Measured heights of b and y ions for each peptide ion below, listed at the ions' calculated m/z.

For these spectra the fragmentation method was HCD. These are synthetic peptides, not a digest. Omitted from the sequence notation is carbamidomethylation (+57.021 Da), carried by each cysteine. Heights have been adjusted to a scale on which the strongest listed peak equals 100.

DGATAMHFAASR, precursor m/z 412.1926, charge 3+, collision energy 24
#1 173.056 50 = b2
#2 175.119 2 = y1
#3 244.093 14 = b3
#4 262.151 3 = y2
#5 276.150 4 = y5 2+
#6 333.188 10 = y3
#7 344.680 46 = y6 2+
#8 345.140 2 = b4
#9 404.225 28 = y4
#10 410.200 39 = y7 2+
#11 416.176 1 = b8 2+
#12 416.178 1 = b5
#13 445.719 53 = y8 2+
#14 496.243 100 = y9 2+
#15 531.761 39 = y10 2+
#16 551.294 47 = y5
#17 560.272 16 = y11 2+
#18 688.353 25 = y6
#19 819.393 9 = y7
#20 890.430 3 = y8

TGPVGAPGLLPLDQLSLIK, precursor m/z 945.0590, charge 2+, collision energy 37
#1 147.113 13 = y1
#2 159.076 6 = b2
#3 256.129 31 = b3
#4 260.197 9 = y2
#5 355.198 8 = b4
#6 373.281 8 = y3
#7 412.219 8 = b5
#8 460.313 23 = y4
#9 483.256 27 = b6
#10 573.397 14 = y5
#11 701.456 30 = y6
#12 750.414 14 = b9
#13 816.483 14 = y7
#14 1026.619 100 = y9
#15 1139.703 22 = y10
#16 1309.809 10 = y12
#17 1406.862 80 = y13
#18 1534.920 10 = y15

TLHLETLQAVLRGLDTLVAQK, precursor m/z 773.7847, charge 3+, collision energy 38
#1 147.113 44 = y1
#2 215.139 25 = b2
#3 275.171 21 = y2
#4 346.208 57 = y3
#5 348.190 13 = b6 2+
#6 352.198 100 = b3
#7 445.277 17 = y4
#8 465.282 18 = b4
#9 594.325 17 = b5
#10 659.409 13 = y6
#11 774.436 77 = y7
#12 830.973 27 = b15 2+
#13 881.497 24 = b16 2+
#14 928.036 26 = y17 2+
#15 944.541 18 = y9

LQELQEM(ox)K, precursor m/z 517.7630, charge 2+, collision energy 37
#1 147.113 17 = y1
#2 242.150 100 = b2
#3 294.148 61 = y2
#4 332.670 4 = y5 2+
#5 371.193 51 = b3
#6 423.191 29 = y3
#7 461.221 1 = y7 2+
#8 484.277 2 = b4
#9 551.249 24 = y4
#10 664.333 31 = y5
#11 793.376 42 = y6
#12 921.435 6 = y7

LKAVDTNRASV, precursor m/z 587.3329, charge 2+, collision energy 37
#1 118.086 1 = y1
#2 205.118 2 = y2
#3 242.186 22 = b2
#4 313.223 16 = b3
#5 412.292 2 = b4
#6 432.257 2 = y4
#7 449.759 1 = b8 2+
#8 485.277 1 = b9 2+
#9 527.319 1 = b5
#10 528.793 1 = b10 2+
#11 530.791 17 = y10 2+
#12 546.299 4 = y5
#13 647.347 36 = y6
#14 762.374 37 = y7
#15 861.442 35 = y8
#16 932.480 100 = y9
#17 1060.575 3 = y10